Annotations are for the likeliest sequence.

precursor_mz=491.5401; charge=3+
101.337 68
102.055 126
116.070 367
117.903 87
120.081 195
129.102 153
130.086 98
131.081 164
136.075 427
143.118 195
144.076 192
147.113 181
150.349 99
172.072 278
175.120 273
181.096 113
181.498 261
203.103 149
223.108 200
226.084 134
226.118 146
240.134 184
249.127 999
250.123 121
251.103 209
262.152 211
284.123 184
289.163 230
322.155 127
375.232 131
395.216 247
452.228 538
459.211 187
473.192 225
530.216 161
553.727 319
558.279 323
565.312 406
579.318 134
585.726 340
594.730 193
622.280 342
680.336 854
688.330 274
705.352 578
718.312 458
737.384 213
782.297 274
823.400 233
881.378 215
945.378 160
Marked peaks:
immonium E	102.055
immonium Y	136.075
a2	144.076
b2	172.072
y1	175.120
y2	322.155
y3-CH4SO	395.216
y3	459.211
y6++	473.192
y7++	530.216
y4-CH4SO	558.279
y8-H2O++	585.726
y8++	594.730
y4	622.280
y5-CH4SO	718.312
y5	782.297
y6-CH4SO	881.378
y6	945.378
Likeliest peptide: NGLENYC[Carbamidomethyl]YHM[Oxidation]R 0.99
PTMs: carbamidomethylation on C7 and oxidation on M10; Calculated mass: 1471.5973 Da; Precursor mass error: +0.8 ppm; Bond coverage: 9 of 10; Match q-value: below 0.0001; Source protein: Heat shock protein HSP70 (HSP70, A0A125YXI9); Location: 542-552; Order not shown by the fragments: N1-G2

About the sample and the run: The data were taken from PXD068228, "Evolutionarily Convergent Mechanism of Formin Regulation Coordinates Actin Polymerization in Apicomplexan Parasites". The sample material stems from Toxoplasma gondii ME49. Experimental condition: strain: ME49; extract: in-gel tryptic digest. Proteins were subjected to digestion with trypsin. The data come from Orbitrap Eclipse.